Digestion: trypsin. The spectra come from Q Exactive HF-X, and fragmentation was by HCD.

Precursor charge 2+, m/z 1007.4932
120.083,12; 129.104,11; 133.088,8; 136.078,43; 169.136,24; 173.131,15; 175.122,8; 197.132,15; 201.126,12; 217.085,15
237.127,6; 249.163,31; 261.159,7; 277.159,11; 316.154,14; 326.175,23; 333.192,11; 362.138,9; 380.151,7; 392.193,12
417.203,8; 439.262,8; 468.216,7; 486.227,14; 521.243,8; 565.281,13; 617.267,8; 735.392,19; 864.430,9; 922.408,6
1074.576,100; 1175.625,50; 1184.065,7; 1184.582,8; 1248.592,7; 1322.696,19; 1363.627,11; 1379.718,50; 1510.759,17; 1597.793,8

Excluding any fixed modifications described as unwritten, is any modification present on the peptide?
No modification to report.

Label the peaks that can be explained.
120.083,Imm-F
173.131,a2
175.122,y1
201.126,b2
217.085,int DT
316.154,b3
333.192,y3
417.203,b4
486.227,b5-H2O
565.281,y5
617.267,b6-H2O
735.392,y7
864.430,y8
922.408,b9-H2O
1074.576,y10
1175.625,y11
1322.696,y12
1379.718,y13
1510.759,y14
1597.793,y15

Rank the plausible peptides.
  SLDTSMGFTPLEGLTMGTR: 0.90